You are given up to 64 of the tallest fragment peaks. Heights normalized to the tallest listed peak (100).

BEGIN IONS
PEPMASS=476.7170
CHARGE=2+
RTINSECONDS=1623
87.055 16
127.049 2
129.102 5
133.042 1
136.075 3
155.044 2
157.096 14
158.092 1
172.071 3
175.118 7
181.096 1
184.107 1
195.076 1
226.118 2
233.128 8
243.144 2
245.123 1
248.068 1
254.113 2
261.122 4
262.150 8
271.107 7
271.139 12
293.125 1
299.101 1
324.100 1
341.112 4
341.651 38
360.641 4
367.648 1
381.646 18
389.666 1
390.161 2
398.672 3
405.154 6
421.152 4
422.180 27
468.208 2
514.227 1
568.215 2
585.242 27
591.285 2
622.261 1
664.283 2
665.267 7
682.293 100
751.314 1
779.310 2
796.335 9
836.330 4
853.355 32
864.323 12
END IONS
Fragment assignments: y1 +R at 175.118; y2 +S at 262.150; y3 +C(+57.02) at 422.180; y4 +Y at 585.242; y4^2+ at 293.125; y5 +P at 682.293; y5^2+ at 341.651; y6 +N at 796.335; y6^2+ at 398.672; y7 +G at 853.355; b2 +VG at 157.096; b3 +N at 271.139; y1-17 at 158.092; y2-17 at 245.123; y3-17 at 405.154; y4-17 at 568.215; y5-18 at 664.283; y5-17 at 665.267; y6-17 at 779.310; y6-18^2+ at 389.666; y6-17^2+ at 390.161; y7-17 at 836.330; b3-17 at 254.113; b5-17 at 514.227; a2 at 129.102; a3 at 243.144; parent-17^2+ at 468.208; internal GN at 172.071; internal PY-28 at 233.128; internal C(+57.02)S at 248.068; internal PY at 261.122; internal YC(+57.02) at 324.100; internal PYC(+57.02) at 421.152; immonium N at 87.055; immonium C(cam) at 133.042; immonium Y at 136.075
Proposed peptides:
1. VGNPYC(+57.02)SR (99%)
Mods: carbamidomethylation on C6 | Elemental formula: C39H61N13O13S | Mass error: -4.0 ppm | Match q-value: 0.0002 | Protein match: H(2)/formate:CoB-CoM heterodisulfide,ferredoxin reductase subunit A (hdrA, Q6LWL2) | Residues: 394-401 | Protein's organism: Methanococcus maripaludis | Order not fixed by the main ion series: none

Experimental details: The origin of the sample is Methanococcus maripaludis. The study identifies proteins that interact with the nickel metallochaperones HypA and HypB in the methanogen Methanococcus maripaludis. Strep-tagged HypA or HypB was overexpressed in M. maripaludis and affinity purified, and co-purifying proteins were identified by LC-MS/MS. Strep-tagged bait proteins purified on Strep-Tactin resin; bait-containing fractions combined and processed (some as gel bands); LC-MS/MS on Orbitrap Fusion Lumos. The sample: material: Strep-Tactin affinity-purified protein complexes. Proteins were cut into peptides with trypsin. Spectra from Orbitrap Fusion Lumos.